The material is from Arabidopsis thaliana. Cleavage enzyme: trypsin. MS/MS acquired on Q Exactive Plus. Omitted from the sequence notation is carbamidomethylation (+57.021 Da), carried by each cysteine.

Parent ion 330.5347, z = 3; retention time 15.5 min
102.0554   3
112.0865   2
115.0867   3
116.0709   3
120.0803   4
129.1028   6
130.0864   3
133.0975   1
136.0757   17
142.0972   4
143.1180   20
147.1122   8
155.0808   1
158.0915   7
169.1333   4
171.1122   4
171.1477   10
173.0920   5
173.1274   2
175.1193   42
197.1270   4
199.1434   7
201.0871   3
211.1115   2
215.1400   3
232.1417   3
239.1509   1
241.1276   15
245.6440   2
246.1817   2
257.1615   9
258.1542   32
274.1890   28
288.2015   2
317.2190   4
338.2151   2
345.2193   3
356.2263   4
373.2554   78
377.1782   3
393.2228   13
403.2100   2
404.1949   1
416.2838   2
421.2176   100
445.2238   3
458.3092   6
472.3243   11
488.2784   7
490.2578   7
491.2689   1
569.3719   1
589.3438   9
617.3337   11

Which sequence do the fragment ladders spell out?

The precursor ion (m/z 330.5347, charge 3+) has a neutral mass of 988.582 Da.

Series: y; read from: C-terminus; start: water plus a proton (19.018):
y1 175.1193: +156.1015 = R
y2 274.1890: +99.0697 = V
y3 373.2554: +99.0664 = V
y4 472.3243: +99.0689 = V
y5 569.3719: +97.0476 = P
Whole peptide (MH+) minus the last y ion: 420.22 = a gap of unknown composition

The b ladder begins at 1.007 (a proton) and is read from the N-terminus:
b2 258.1542: +257.1469 = a mass that would fit E + K, or R + T
b3 421.2176: +163.0634 = Y
b5 617.3337: +196.1161 = a mass that would fit P + V
Between the last b ion and the whole peptide (MH+ - H2O): 354.25 = a gap of unknown composition

The steps fix [gap 257.1469]YPVVVR, where a mass stands for residues that they leave open.

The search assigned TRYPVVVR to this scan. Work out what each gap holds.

- TR: calculated 257.149, observed 257.1469
Whole peptide: calculated 988.582 Da, measured 988.582.

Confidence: 99%
What each peak is:
- y1, 175.12
- y2, 274.19
- y3, 373.26
- y4, 472.32
- y5, 569.37
- b2, 258.15
- b3, 421.22
- b3 2+, 211.11
- b5, 617.33
- y1-NH3, 158.09
- y2-NH3, 257.16
- y3-NH3, 356.23
- b2-NH3, 241.13
- b3-H2O, 403.21
- b3-NH3, 404.19
- a3, 393.22
- a5, 589.34
- PV-CO internal, 169.13
- VV-CO internal, 171.15
- PV internal, 197.13
- VV internal, 199.14
- Imm-R-NH3, 112.09
- Imm-Y, 136.08